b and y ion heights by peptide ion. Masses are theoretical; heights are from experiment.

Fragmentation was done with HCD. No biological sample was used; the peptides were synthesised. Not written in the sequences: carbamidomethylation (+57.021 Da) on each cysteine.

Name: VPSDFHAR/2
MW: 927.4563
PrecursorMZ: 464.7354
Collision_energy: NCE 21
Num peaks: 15
175.119 1 y1
197.128 6 b2
246.156 1 y2
265.645 1 y4++
284.160 1 b3
366.675 5 y6++
383.215 2 y3
399.187 1 b4
415.201 100 y7++
530.283 3 y4
546.256 1 b5
645.310 3 y5
683.315 1 b6
732.342 18 y6
829.395 9 y7

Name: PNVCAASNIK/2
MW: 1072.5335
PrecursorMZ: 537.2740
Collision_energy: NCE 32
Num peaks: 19
147.113 35 y1
212.103 100 b2
260.197 6 y2
311.171 37 b3
374.240 5 y3
382.192 6 y7++
431.726 3 y8++
461.272 17 y4
471.202 6 b4
488.748 3 y9++
532.309 19 y5
542.239 6 b5
603.346 32 y6
613.276 6 b6
763.377 56 y7
814.351 4 b8
862.445 33 y8
927.435 4 b9
976.488 27 y9

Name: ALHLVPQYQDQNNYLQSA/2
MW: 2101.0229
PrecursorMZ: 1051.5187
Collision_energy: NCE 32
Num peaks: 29
177.087 4 y2
185.128 1 b2
305.146 15 y3
322.187 61 b3
418.230 4 y4
435.271 86 b4
525.790 1 b9++
534.340 100 b5
583.304 1 b10++
631.393 2 b6
647.333 1 b11++
695.336 1 y6
704.354 3 b12++
759.451 7 b7
761.376 8 b13++
842.908 11 b14++
899.450 2 b15++
922.515 10 b8
963.479 1 b16++
1050.573 8 b9
1165.600 6 b10
1293.659 4 b11
1407.702 4 b12
1521.745 5 b13
1568.698 2 y13
1667.766 2 y14
1684.808 7 b14
1780.850 2 y15
1797.892 4 b15